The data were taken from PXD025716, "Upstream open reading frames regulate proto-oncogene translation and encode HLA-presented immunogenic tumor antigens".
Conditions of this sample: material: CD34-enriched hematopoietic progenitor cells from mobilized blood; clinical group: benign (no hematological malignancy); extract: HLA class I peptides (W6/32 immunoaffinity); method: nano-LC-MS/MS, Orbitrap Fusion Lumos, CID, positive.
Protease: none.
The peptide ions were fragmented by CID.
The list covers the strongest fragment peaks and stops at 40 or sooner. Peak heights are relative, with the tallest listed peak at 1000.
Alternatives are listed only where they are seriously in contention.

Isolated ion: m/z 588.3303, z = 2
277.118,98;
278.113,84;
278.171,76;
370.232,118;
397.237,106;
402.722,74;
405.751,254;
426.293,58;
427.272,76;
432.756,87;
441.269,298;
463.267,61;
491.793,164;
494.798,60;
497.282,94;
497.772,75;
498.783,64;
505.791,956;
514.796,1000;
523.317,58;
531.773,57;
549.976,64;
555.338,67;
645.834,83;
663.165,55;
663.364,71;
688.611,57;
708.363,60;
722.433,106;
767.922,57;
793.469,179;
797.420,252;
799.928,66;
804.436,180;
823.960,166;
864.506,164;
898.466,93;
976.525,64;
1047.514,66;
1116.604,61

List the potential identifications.
- RRLEALAAEF	firm

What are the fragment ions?
ion	m/z
y(2)-H2O	277.118
b(6)++	370.232
b(7)-NH3++	397.237
b(7)++	405.751
b(3)	426.293
b(8)-NH3++	432.756
b(8)++	441.269
b(9)-NH3++	497.282
b(9)++	505.791
b(4)	555.338
b(6)-NH3	722.433
b(7)-NH3	793.469
b(8)-NH3	864.506